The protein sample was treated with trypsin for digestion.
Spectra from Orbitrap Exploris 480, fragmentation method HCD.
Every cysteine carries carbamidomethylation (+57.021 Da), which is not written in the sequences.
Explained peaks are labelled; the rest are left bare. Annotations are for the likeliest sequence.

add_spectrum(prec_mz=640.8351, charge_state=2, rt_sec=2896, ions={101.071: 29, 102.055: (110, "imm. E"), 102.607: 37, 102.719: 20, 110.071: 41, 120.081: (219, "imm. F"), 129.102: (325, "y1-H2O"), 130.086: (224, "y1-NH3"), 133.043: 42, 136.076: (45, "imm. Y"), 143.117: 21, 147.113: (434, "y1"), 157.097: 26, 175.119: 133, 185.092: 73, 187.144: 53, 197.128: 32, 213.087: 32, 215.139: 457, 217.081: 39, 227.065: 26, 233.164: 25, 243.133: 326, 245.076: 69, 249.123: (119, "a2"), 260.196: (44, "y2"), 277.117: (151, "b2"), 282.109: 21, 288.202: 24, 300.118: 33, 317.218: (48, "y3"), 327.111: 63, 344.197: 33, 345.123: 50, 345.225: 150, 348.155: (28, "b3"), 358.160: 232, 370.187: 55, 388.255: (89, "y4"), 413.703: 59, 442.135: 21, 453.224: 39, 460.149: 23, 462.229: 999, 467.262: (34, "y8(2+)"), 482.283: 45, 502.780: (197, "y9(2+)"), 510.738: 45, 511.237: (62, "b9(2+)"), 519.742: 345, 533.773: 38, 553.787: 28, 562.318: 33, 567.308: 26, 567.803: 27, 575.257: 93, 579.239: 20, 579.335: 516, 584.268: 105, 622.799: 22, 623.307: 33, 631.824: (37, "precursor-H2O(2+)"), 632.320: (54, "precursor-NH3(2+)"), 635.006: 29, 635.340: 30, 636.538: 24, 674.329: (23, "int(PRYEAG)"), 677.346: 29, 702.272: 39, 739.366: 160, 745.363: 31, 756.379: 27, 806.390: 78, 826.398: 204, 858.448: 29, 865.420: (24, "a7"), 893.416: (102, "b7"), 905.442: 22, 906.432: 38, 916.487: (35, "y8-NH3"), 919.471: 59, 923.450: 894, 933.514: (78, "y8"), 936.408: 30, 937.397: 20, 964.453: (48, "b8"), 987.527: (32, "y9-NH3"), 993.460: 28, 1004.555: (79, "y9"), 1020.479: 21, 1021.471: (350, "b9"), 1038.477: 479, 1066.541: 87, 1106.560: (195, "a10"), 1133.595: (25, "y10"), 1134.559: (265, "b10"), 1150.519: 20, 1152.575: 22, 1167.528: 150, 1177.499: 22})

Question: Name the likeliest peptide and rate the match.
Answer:
- FEAPRYEAGIK (0.99)

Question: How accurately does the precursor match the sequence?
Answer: We calculate m/z 640.8353, so the error is -0.3 ppm.

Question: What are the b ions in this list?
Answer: b2, b3, b7, b8, b9 and b10.